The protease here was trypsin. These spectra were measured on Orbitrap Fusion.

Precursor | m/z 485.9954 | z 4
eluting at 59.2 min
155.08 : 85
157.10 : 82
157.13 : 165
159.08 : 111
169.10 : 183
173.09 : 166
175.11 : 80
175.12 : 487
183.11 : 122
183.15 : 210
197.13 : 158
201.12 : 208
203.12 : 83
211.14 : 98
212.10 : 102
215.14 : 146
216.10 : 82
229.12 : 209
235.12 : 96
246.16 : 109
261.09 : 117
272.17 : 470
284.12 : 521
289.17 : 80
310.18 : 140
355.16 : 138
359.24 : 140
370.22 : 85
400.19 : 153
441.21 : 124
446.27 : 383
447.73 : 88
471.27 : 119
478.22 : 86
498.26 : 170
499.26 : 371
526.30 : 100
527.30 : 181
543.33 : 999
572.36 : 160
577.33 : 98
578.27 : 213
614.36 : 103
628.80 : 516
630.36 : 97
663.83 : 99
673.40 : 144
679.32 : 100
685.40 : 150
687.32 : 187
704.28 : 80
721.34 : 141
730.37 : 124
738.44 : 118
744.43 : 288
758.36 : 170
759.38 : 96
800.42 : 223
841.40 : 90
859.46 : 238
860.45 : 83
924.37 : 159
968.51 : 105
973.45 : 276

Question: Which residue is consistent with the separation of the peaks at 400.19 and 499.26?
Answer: Observed difference: 99.07. Matching residue: valine (V). Residue mass: 99.07.

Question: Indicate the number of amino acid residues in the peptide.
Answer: 19 residues long.

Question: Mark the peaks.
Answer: 155.08 PG internal; 159.08 GT internal; 169.10 PA internal; 173.09 AT internal; 175.12 y1; 197.13 TI-H2O internal; 201.12 EV-CO internal; 212.10 NP internal; 215.14 TI internal; 216.10 TN internal; 229.12 EV internal; 272.17 y5²⁺; 284.12 PAD internal; 355.16 PADA internal; 400.19 b3; 446.27 y4; 471.27 a4; 478.22 b9-H2O²⁺; 499.26 b4; 526.30 y5-NH3; 543.33 y5; 614.36 y6; 685.40 y7; 687.32 b6; 730.37 a7; 758.36 b7; 800.42 y8; 841.40 b8-H2O; 968.51 y10; 973.45 b9

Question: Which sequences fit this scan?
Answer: NREVMGATNPADAAPGTIR (99%)

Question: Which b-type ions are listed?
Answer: b3, b4, b6, b7 and b9.

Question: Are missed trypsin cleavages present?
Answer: The sequence shows 1: after R2.

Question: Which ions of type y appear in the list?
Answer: y1, y4, y5, y6, y7, y8 and y10.